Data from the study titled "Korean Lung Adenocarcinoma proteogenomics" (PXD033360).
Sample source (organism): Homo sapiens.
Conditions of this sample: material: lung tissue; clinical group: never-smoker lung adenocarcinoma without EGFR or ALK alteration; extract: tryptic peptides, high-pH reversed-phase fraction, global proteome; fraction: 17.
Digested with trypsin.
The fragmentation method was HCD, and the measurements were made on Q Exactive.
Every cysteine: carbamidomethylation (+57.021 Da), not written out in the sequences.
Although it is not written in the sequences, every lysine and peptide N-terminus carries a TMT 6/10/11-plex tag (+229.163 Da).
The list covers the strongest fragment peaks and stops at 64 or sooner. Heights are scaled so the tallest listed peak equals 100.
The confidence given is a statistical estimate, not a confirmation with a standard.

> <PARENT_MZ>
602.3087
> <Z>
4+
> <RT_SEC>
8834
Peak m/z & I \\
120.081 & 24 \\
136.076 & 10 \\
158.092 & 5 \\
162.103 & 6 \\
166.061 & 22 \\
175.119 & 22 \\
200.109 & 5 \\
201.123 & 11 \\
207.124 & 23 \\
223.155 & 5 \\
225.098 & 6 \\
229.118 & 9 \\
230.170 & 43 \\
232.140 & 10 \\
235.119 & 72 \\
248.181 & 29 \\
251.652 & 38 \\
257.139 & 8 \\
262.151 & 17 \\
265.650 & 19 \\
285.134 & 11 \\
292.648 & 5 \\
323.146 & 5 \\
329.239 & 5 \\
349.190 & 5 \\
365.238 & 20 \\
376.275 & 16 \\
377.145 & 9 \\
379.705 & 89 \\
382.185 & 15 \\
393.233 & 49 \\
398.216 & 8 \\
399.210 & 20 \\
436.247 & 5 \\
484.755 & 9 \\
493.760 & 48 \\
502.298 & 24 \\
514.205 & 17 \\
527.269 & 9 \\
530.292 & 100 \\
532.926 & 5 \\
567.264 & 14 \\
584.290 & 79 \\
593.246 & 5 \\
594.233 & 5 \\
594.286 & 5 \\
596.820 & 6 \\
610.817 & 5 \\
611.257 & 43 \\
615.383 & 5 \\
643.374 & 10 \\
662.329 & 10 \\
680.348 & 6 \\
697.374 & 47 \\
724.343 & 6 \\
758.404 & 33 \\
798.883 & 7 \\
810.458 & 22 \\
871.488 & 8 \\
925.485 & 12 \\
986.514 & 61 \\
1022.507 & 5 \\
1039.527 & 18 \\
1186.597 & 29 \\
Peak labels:
  530.292 b(2)
  379.705 b(4) 2+
  584.290 y(5)
  235.119 int(PH)
  986.514 b(6)
  393.233 b(1)
  493.760 b(6) 2+
  697.374 y(6)
  230.170 cleaved tag
  611.257 int(PHFND)
  758.404 b(4)
  1186.597 y(10)
  502.298 a(2)
  120.081 immonium F
  207.124 int(PH-CO)
  810.458 y(7)
  175.119 y(1)
  399.210 y(3)
  365.238 a(1)
  265.650 b(2) 2+
  1039.527 y(9)
  262.151 y(2)
  514.205 int(HFND)
  382.185 y(3)-NH3
  567.264 y(5)-NH3
  925.485 y(8)
  201.123 int(ID-CO)
  285.134 int(HF)
  662.329 y(11) 2+
  136.076 immonium Y
  643.374 b(3)
  527.269 y(4)
  377.145 int(FND)
  229.118 int(ID)
  484.755 b(6)-H2O 2+
  871.488 b(5)
  257.139 int(HF-CO)
  798.883 b(11) 2+
  225.098 int(HS)
  724.343 int(PHFNDI)
  680.348 y(6)-NH3
  200.109 y(3) 2+
  436.247 b(5) 2+
  292.648 y(5) 2+
  349.190 y(6) 2+
  610.817 b(8) 2+
  615.383 a(3)
  532.926 b(11) 3+
  323.146 int(GQH)
  1022.507 y(9)-NH3
  158.092 y(1)-NH3
First choice: YHIDLDPHFNDILGQHSR (near certain)
Monoisotopic mass: 2405.2079 Da; Mass error: -0.9 ppm; Explained intensity: 88%; Bonds covered: 17 of 17; Observed mass: 2405.206 Da; Residues the ladder does not order: none